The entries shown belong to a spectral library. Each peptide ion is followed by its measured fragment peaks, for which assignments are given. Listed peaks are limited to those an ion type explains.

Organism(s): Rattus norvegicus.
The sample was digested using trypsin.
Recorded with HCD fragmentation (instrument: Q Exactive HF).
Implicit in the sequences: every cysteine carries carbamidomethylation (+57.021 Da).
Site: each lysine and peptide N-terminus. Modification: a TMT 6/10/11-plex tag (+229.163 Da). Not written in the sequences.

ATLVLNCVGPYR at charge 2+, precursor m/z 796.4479
BEGIN PEAKS
mz: 230.171; i: 100; assignment: intact tag
mz: 301.208; i: 52; assignment: b1
mz: 614.409; i: 46; assignment: b4
mz: 787.940; i: 44; assignment: precursor-NH3²⁺
mz: 515.340; i: 42; assignment: b3
mz: 175.119; i: 36; assignment: y1
mz: 475.231; i: 35; assignment: y4-NH3
mz: 402.255; i: 34; assignment: b2
mz: 978.481; i: 34; assignment: y8
mz: 1291.687; i: 33; assignment: y11
mz: 1077.555; i: 29; assignment: y9
mz: 787.442; i: 26; assignment: precursor-H2O²⁺
mz: 727.497; i: 26; assignment: b5
mz: 273.213; i: 25; assignment: a1
mz: 865.400; i: 22; assignment: y7
mz: 418.210; i: 21; assignment: y3-NH3
mz: 1190.636; i: 20; assignment: y10
mz: 492.257; i: 19; assignment: y4
mz: 1100.638; i: 16; assignment: b8
mz: 1157.662; i: 15; assignment: b9
mz: 841.536; i: 15; assignment: b6
mz: 487.348; i: 8; assignment: a3
mz: 136.076; i: 7; assignment: imm(Y)
mz: 112.087; i: 7; assignment: imm(R-NH3)
mz: 374.260; i: 7; assignment: a2
mz: 591.324; i: 6; assignment: y5
mz: 155.082; i: 6; assignment: internal-GP
mz: 435.237; i: 6; assignment: y3
mz: 133.043; i: 5; assignment: imm(C(cam))
mz: 233.129; i: 4; assignment: internal-PY-CO
mz: 158.093; i: 4; assignment: y1-NH3
mz: 848.378; i: 4; assignment: y7-NH3
mz: 574.302; i: 4; assignment: y5-NH3
mz: 261.124; i: 4; assignment: internal-PY
mz: 586.415; i: 4; assignment: a4
mz: 321.157; i: 4; assignment: y2-NH3
mz: 157.109; i: 3; assignment: y1-H2O
mz: 318.146; i: 3; assignment: internal-GPY
END PEAKS
Assignment confidence: confident

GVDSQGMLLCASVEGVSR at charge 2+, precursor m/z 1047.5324
BEGIN PEAKS
mz: 501.288; i: 100; assignment: b3
mz: 1344.639; i: 64; assignment: b11-NH3
mz: 1039.031; i: 43; assignment: precursor-NH3²⁺
mz: 418.242; i: 43; assignment: y4
mz: 1593.781; i: 42; assignment: y15
mz: 230.171; i: 34; assignment: intact tag
mz: 175.119; i: 21; assignment: y1
mz: 1038.526; i: 19; assignment: precursor-H2O²⁺
mz: 1130.604; i: 18; assignment: b9
mz: 1017.518; i: 18; assignment: b8
mz: 716.378; i: 18; assignment: b5
mz: 904.445; i: 17; assignment: b7
mz: 1378.679; i: 15; assignment: y13
mz: 386.261; i: 15; assignment: b2
mz: 287.192; i: 13; assignment: b1
mz: 964.446; i: 12; assignment: y9
mz: 773.400; i: 11; assignment: b6
mz: 1077.538; i: 10; assignment: y10
mz: 588.323; i: 10; assignment: b4
mz: 804.422; i: 10; assignment: y8
mz: 1676.815; i: 9; assignment: b14
mz: 1191.627; i: 9; assignment: y11+i
mz: 547.286; i: 8; assignment: y5
mz: 1190.624; i: 8; assignment: y11
mz: 733.388; i: 8; assignment: y7
mz: 358.265; i: 7; assignment: a2
mz: 262.152; i: 6; assignment: y2
mz: 1361.670; i: 6; assignment: b11
mz: 1290.652; i: 6; assignment: b10
mz: 1321.667; i: 6; assignment: y12
mz: 876.446; i: 6; assignment: a7
mz: 1708.780; i: 5; assignment: y16
mz: 245.124; i: 5; assignment: y2-NH3
mz: 1507.750; i: 4; assignment: y14+i
mz: 1506.757; i: 4; assignment: y14
END PEAKS
Assignment confidence: confident